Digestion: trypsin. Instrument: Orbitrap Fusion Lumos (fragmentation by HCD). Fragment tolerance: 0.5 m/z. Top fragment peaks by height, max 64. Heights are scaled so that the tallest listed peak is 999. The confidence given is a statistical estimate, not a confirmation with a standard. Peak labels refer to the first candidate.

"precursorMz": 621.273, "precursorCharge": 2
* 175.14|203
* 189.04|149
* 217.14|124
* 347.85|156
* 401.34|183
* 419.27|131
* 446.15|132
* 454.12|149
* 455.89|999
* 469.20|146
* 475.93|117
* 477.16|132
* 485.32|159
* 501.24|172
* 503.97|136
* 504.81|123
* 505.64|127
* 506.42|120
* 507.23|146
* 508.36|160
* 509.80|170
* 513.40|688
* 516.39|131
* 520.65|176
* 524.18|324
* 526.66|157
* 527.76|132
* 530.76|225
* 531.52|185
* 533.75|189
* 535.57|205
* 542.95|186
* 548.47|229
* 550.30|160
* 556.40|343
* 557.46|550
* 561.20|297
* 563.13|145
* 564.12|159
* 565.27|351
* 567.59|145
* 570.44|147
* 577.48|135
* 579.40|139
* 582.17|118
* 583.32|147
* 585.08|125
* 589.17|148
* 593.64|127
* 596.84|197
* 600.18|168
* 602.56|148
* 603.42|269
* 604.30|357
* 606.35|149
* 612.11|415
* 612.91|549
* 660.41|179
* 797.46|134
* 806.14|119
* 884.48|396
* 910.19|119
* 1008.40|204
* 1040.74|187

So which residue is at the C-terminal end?
Arginine, i.e. R.

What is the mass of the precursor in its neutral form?
In daltons, 1240.531, from (m/z − 1.00728) × 2.

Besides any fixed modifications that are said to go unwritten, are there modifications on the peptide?
The answer is no.

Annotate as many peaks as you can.
175.14 y1 | 565.27 y4 | 347.85 y5^2 | 455.89 y7^2 | 513.40 y8^2 | 217.14 b2 | 419.27 b4 | 189.04 a2 | 612.11 parent-H2O^2

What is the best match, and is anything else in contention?
SEDSEEYARR (confident, 98%)

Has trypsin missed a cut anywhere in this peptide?
1 in total, after R9.

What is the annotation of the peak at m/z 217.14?
Identity of m/z 217.14: b2 - the first 2 residues (SE), charge 1+.

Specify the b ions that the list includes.
b2 and b4.

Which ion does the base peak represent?
At m/z 455.89: y7^2, corresponding to the last 7 residues (SEEYARR), charge 2+.